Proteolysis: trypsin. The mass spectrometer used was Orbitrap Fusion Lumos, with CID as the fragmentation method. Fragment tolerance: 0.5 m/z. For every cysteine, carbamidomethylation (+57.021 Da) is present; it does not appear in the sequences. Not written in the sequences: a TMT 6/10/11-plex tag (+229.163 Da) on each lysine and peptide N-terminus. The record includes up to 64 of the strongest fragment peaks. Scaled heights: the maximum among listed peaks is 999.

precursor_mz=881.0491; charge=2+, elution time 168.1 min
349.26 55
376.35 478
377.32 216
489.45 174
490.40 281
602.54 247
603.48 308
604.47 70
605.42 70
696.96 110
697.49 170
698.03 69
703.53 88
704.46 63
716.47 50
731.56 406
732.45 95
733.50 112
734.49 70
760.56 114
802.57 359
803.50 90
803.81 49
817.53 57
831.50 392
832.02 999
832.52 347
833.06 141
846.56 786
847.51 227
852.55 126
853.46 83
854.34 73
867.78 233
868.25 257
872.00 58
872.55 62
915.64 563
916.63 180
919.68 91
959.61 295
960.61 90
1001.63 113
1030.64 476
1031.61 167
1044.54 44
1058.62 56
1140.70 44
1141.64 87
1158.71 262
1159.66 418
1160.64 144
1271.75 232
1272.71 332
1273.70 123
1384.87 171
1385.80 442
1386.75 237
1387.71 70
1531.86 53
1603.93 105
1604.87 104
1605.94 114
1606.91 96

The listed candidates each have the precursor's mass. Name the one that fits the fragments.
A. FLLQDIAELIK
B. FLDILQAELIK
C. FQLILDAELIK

A; FLLQDIAELIK.

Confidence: confident
Assignments:
- a1+, 349.26
- y1+, 376.35
- b1+, 377.32
- y2+, 489.45
- b2+, 490.40
- y3+, 602.54
- b3+, 603.48
- b3+ 13C, 604.47
- a4+, 703.53
- y4+, 731.56
- y4+ 13C, 732.45
- y5+, 802.57
- y5+ 13C, 803.50
- b5+, 846.56
- b5+ 13C, 847.51
- p-H2O++, 872.00
- y6+, 915.64
- y6+ 13C, 916.63
- b6+, 959.61
- b6+ 13C, 960.61
- y7+, 1030.64
- y7+ 13C, 1031.61
- y8-H2O+, 1140.70
- b8-H2O+, 1141.64
- y8+, 1158.71
- b8+, 1159.66
- b8+ 13C, 1160.64
- y9+, 1271.75
- b9+, 1272.71
- b9+ 13C, 1273.70
- y10+, 1384.87
- b10+, 1385.80
- b10+ 13C, 1386.75